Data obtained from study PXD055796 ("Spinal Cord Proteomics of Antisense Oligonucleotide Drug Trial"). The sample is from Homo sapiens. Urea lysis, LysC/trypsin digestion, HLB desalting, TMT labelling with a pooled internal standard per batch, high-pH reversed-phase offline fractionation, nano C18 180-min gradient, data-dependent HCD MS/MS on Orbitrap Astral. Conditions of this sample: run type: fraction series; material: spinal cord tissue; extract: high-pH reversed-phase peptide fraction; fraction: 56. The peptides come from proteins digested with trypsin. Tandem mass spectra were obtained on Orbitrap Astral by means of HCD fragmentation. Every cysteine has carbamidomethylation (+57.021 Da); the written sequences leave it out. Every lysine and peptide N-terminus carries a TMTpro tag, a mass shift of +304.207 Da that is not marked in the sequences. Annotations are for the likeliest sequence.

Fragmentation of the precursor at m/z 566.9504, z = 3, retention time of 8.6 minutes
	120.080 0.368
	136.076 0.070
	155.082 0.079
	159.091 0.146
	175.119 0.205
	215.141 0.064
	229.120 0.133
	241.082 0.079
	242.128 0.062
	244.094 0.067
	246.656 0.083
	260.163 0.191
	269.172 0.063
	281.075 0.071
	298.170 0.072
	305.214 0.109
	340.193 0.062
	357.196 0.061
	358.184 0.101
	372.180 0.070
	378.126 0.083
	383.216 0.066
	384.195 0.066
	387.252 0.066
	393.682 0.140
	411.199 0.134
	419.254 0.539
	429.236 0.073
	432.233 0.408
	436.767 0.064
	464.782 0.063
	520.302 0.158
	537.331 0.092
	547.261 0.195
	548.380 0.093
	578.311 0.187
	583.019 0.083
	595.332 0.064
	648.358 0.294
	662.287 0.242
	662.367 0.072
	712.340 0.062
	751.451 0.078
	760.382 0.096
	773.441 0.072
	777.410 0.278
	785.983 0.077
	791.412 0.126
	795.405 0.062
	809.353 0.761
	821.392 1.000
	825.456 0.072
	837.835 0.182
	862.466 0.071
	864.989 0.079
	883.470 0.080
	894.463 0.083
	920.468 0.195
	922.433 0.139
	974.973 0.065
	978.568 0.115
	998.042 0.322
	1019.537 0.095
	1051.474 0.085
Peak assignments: y1 (175.119) | y3 (432.233) | y4 (547.261) | y5 (662.287) | y6 (809.353) | y7 (922.433) | y8 (1051.474) | b1 (419.254) | b2 (520.302) | b3 (648.358) | b4 (777.410) | b4-NH3 (760.382) | b6-H2O (1019.537) | internal FDD (378.126) | immonium F (120.080) | immonium W (159.091) | intact tag (305.214)
Peptide: NTQEIFDDWAR 0.99
Modifications: only the fixed ones
Elemental formula: C69[13C]7H112N18[15N]2O24
Calculated monoisotopic mass: 1697.8334 Da
Precursor mass error: -2.4 ppm
Matched intensity: 44%
Species: Homo sapiens
Precursor neutral mass: 1697.829 Da
Peptide ends: one end was not made by the enzyme
Stretches of unproven order: W9-A10